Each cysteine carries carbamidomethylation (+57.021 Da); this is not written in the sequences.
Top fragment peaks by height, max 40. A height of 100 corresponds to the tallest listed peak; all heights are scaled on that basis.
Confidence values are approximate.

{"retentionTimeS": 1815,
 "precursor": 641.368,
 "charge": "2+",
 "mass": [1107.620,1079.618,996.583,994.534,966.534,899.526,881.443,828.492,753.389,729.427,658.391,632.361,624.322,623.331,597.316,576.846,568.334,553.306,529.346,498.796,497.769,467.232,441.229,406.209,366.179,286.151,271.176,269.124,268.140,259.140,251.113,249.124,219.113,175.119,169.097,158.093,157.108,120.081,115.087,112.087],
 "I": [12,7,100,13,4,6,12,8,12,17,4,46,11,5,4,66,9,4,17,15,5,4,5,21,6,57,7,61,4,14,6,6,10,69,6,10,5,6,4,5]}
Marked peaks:
immonium R-NH3 112.09
y1-H2O+ 157.11
y1-NH3+ 158.09
PA internal 169.10
y1+ 175.12
b2-H2O+ 268.14
b2-NH3+ 269.12
y2-NH3+ 271.18
b2+ 286.15
b3-NH3+ 366.18
b8++ 441.23
b9++ 497.77
y9++ 498.80
y4+ 529.35
b5+ 553.31
y10-NH3++ 568.33
y10++ 576.85
p-H2O++ 632.36
y5+ 658.39
y6+ 729.43
b7+ 753.39
y7+ 828.49
b8+ 881.44
y8+ 899.53
a9+ 966.53
b9+ 994.53
y9+ 996.58
a10+ 1079.62
b10+ 1107.62
Suggested sequence: ERPAVAEQLIR, probability 99%
Modifications: none
Molecular formula: C55H96N18O17
Monoisotopic mass: 1280.7201 Da
Share of listed intensity explained: 87%
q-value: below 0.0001
Organism: Frankia alni
Precursor neutral mass: 1280.721 Da

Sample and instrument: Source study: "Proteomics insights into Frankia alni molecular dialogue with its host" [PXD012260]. The sample was taken from Frankia alni ACN14a. Conditions of this sample: strain: ACN14a. Enzymatic digestion was performed using trypsin. Data acquired on Q Exactive.